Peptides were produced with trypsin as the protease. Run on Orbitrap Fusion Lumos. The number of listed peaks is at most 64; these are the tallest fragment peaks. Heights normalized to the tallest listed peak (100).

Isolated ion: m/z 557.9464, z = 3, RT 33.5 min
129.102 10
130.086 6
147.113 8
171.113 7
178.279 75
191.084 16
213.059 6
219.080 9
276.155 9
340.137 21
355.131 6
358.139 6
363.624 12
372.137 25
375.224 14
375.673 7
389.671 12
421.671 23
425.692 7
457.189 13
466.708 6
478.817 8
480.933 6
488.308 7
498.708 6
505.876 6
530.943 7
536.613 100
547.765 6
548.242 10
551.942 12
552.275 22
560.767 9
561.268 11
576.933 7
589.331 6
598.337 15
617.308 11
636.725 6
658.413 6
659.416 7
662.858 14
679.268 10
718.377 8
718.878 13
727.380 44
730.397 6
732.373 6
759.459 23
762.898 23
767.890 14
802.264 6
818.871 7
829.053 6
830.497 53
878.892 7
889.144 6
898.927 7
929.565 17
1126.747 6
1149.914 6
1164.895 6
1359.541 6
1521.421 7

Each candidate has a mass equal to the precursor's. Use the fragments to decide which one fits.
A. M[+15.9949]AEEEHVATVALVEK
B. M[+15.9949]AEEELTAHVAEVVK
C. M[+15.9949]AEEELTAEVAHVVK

Candidate A.

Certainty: high
Explained peaks:
mz,ion
147.113,y1
276.155,y2
375.224,y3
488.308,y4
658.413,y6
759.459,y7
830.497,y8
929.565,y9
598.337,y11^2
662.858,y12^2
727.380,y13^2
762.898,y14^2
219.080,b2
372.137,b6^2
421.671,b7^2
457.189,b8^2
129.102,y1-H2O
130.086,y1-NH3
589.331,y11-H2O^2
718.377,y13-H2O^2
679.268,b6-CH4SO
498.708,b9-H2O^2
548.242,b10-H2O^2
191.084,a2
536.613,parent-CH4SO^3
551.942,parent-H2O^3
552.275,parent-NH3^3
171.113,int(VA)